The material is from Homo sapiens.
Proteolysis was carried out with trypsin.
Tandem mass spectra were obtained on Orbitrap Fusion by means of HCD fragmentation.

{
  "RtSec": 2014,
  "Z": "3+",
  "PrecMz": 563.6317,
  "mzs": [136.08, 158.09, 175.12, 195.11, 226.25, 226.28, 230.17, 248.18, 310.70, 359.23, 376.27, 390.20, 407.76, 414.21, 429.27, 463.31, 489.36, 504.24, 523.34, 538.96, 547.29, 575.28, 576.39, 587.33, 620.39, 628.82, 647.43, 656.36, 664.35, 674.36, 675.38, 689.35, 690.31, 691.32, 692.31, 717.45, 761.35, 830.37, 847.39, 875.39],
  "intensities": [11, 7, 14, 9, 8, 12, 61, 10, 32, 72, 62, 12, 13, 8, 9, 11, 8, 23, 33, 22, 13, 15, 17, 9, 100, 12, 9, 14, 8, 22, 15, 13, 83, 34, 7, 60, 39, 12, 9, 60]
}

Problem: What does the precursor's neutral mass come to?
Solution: 1687.873 Da = 3 × (m/z − 1.00728).

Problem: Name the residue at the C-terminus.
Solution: K, lysine.

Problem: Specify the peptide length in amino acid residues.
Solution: Residue count: 11.

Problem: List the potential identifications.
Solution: {"[TMT6plex]-C[Carbamidomethyl]NADANPPPFK[TMT6plex]": "confident, 99%"}

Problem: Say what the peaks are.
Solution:
y1 376.27
y2 523.34
y3 620.39
y3^2 310.70
y4 717.45
y4^2 359.23
y5^2 407.76
b1 390.20
b2 504.24
b3 575.28
b4 690.31
b5 761.35
b6 875.39
a6 847.39
internal PP 195.11
cleaved tag 230.17